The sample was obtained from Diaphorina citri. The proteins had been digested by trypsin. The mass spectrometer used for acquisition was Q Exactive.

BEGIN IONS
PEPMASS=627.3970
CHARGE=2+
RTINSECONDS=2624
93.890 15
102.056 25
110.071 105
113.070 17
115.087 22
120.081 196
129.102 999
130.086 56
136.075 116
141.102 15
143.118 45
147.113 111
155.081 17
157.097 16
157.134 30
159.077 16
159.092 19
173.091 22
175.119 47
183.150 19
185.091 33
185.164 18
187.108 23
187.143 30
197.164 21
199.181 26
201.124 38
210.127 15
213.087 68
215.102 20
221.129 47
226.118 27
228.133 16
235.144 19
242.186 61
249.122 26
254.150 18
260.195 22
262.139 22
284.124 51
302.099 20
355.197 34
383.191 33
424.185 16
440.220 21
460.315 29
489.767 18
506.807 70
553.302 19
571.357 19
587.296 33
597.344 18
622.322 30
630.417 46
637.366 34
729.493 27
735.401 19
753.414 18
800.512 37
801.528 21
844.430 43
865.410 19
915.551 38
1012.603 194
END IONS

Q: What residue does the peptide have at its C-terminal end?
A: K, that is, lysine.

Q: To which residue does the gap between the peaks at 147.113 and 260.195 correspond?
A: Gap: 113.082 | Match: leucine or isoleucine (L/I) | Residue mass: 113.084

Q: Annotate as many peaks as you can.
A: 129.102 y1-H2O; 130.086 y1-NH3; 147.113 y1; 228.133 int AVG; 242.186 b2; 260.195 y2; 284.124 int PDA; 383.191 int PDAV; 460.315 y4; 506.807 y10²⁺; 630.417 y6; 729.493 y7; 800.512 y8; 915.551 y9; 1012.603 y10

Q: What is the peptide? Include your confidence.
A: IKPDAVGLSLIK (almost certain)

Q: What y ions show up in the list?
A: y1, y2, y4, y6, y7, y8, y9 and y10.

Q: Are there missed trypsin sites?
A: Zero missed sites.